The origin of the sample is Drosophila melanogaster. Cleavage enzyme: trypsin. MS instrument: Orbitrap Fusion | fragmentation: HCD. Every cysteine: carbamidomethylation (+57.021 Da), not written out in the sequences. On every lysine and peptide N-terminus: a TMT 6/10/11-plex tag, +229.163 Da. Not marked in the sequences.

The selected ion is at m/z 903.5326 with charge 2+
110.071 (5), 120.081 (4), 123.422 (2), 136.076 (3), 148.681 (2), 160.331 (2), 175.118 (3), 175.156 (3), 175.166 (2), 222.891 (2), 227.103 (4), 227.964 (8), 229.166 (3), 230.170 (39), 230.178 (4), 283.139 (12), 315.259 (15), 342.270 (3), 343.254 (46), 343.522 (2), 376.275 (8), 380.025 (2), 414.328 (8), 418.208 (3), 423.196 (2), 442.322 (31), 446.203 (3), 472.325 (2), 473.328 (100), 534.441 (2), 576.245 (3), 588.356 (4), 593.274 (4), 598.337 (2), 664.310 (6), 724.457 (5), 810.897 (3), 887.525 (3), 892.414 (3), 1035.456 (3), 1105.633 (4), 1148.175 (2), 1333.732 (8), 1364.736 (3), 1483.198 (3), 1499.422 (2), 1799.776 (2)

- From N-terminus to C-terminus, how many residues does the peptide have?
  Length: 12 residues.

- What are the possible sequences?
  IVPGQYFAIDPK (secure)

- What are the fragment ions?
  120.081: immonium F | 136.076: immonium Y | 230.170: cleaved tag | 283.139: internal-PGQ | 315.259: a1+ | 343.254: b1+ | 376.275: y1+ | 414.328: a2+ | 442.322: b2+ | 446.203: internal-PGQY | 473.328: y2+ | 588.356: y3+ | 593.274: internal-PGQYF | 664.310: internal-PGQYFA | 724.457: b5+ | 887.525: b6+ | 1105.633: b8+ | 1333.732: b10+ | 1364.736: y10+

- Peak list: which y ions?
  y1, y2, y3 and y10.